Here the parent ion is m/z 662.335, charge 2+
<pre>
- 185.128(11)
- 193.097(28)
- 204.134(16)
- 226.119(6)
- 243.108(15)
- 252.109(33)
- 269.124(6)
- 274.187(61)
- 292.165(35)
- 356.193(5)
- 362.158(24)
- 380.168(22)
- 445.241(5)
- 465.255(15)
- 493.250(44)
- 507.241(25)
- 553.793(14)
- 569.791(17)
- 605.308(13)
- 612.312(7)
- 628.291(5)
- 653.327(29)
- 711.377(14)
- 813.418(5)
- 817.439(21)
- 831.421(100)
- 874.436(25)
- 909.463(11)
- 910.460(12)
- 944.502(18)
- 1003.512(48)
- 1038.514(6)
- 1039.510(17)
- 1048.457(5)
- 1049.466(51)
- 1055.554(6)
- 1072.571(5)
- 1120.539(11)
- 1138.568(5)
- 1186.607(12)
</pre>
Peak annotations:
204.13,y2 +GK
507.24,y5 +TSD
831.42,y8 +PQV
944.50,y9 +I
1072.57,y10 +Q
1186.61,y11 +N
252.11,b2 +HN
380.17,b3 +Q
493.25,b4 +I
817.44,b7 +PQV
1120.54,b10 +TSD
813.42,y8-H2O
362.16,b3-H2O
465.26,a4
653.33,precursor-H2O++
226.12,int. PQ
243.11,int. NQ
356.19,int. NQI
628.29,int. PQVTSD
Proposed peptide: HNQIPQVTSDGK
Confidence: 0.99
Modifications: none; Protein: ATP-dependent RNA helicase DDX1 (DDX1, Q92499); Protein positions: 388-399; Protein's organism: Homo sapiens; Neutral mass: 1322.655 Da

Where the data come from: Source organism: Homo sapiens. Sample conditions: run type: fraction series; material: cell lysate tryptic digest; method: 2D SCX-RP UHPLC-MS/MS, long gradients; fraction: SCX 50 mM salt step. Fragmented by HCD.